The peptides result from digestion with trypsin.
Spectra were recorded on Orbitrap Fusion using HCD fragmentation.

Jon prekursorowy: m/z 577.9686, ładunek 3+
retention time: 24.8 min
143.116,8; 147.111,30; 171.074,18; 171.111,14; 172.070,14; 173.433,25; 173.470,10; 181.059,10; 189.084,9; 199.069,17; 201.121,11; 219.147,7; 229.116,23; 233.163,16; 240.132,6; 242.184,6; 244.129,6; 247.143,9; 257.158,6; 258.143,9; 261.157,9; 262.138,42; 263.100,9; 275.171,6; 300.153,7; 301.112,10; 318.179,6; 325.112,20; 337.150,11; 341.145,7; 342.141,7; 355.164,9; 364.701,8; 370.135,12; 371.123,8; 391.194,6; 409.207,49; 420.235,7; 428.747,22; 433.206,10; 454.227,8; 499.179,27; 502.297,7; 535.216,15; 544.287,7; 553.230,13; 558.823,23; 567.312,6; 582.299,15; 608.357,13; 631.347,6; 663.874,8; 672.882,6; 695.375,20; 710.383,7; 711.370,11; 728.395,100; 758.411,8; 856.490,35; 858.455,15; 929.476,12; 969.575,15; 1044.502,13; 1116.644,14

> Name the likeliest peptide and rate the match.
ESGNEVFIKPENLQK
Probability: 99%

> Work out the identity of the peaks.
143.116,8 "unknown"; 147.111,30 "y1"; 171.074,18 "unknown"; 171.111,14 "unknown"; 172.070,14 "int. GN"; 173.433,25 "unknown"; 173.470,10 "unknown"; 181.059,10 "unknown"; 189.084,9 "a2"; 199.069,17 "b2-H2O"; 201.121,11 "int. EV-CO"; 219.147,7 "unknown"; 229.116,23 "int. EV"; 233.163,16 "int. FI-CO"; 240.132,6 "unknown"; 242.184,6 "int. IK"; 244.129,6 "unknown"; 247.143,9 "int. VF"; 257.158,6 "unknown"; 258.143,9 "y2-NH3"; 261.157,9 "int. FI"; 262.138,42 "unknown"; 263.100,9 "unknown"; 275.171,6 "y2"; 300.153,7 "unknown"; 301.112,10 "int. GNE"; 318.179,6 "unknown"; 325.112,20 "unknown"; 337.150,11 "unknown"; 341.145,7 "int. PEN"; 342.141,7 "unknown"; 355.164,9 "unknown"; 364.701,8 "y6²⁺"; 370.135,12 "b4-H2O"; 371.123,8 "b4-NH3"; 391.194,6 "unknown"; 409.207,49 "unknown"; 420.235,7 "y7-NH3²⁺"; 428.747,22 "y7²⁺"; 433.206,10 "unknown"; 454.227,8 "int. PENL"; 499.179,27 "b5-H2O"; 502.297,7 "y4"; 535.216,15 "unknown"; 544.287,7 "unknown"; 553.230,13 "unknown"; 558.823,23 "y9²⁺"; 567.312,6 "unknown"; 582.299,15 "unknown"; 608.357,13 "y10²⁺"; 631.347,6 "y5"; 663.874,8 "y11-H2O²⁺"; 672.882,6 "y11²⁺"; 695.375,20 "unknown"; 710.383,7 "y6-H2O"; 711.370,11 "y6-NH3"; 728.395,100 "y6"; 758.411,8 "y13²⁺"; 856.490,35 "y7"; 858.455,15 "unknown"; 929.476,12 "unknown"; 969.575,15 "y8"; 1044.502,13 "unknown"; 1116.644,14 "y9"

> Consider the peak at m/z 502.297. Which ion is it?
m/z 502.297 is due to y4, that is, the last 4 residues (NLQK), charge 1+.